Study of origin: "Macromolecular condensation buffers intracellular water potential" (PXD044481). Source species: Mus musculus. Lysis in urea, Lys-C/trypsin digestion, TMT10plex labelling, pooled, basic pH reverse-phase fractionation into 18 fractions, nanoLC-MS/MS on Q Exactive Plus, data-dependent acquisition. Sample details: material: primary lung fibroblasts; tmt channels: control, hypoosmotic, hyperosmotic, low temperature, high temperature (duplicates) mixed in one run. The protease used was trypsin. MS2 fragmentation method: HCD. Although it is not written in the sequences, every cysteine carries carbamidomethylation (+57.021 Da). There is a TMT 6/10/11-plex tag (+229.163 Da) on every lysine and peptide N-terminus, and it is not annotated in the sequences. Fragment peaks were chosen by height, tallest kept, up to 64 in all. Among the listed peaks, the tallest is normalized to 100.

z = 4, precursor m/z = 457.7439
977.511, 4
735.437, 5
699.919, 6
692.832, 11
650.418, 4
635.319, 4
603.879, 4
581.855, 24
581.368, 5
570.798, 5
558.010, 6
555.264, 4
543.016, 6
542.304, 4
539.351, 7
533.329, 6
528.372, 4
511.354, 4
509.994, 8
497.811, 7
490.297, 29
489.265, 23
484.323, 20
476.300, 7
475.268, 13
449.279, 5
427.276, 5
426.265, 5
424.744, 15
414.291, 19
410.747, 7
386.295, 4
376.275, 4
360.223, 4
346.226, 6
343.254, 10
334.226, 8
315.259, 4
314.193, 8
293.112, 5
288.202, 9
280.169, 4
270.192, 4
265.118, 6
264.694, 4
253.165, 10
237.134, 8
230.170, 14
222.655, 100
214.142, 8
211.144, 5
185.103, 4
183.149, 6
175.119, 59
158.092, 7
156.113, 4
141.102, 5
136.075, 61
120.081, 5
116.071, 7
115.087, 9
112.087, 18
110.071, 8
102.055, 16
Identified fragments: 102.055 = E immonium; 112.087 = R-NH3 immonium; 136.075 = Y immonium; 158.092 = y1-NH3; 175.119 = y1; 214.142 = y3-NH3 2+; 222.655 = y3 2+; 230.170 = cleaved tag; 265.118 = internal YE-CO; 270.192 = internal IR; 280.169 = y4 2+; 293.112 = internal YE; 314.193 = y2-NH3; 360.223 = b4 2+; 424.744 = b5 2+; 426.265 = b2-NH3; 427.276 = y3-NH3; 489.265 = b6 2+; 539.351 = b3-NH3; 542.304 = y4-NH3; 555.264 = y8 2+; 570.798 = b7 2+; 635.319 = b8 2+; 692.832 = b9 2+
Possible peptides:
1) RGIYEEYEDIRR (0.99)
Molecular formula: C77[13C]4H127N22[15N]O25
Monoisotopic mass: 1826.9478 Da
Matched intensity: 56%
From protein: Tyrosine-protein phosphatase non-receptor type 9 (Ptpn9, O35239)
Measured neutral mass: 1826.946 Da
Order taken from the database: R1-Y4, I10-R11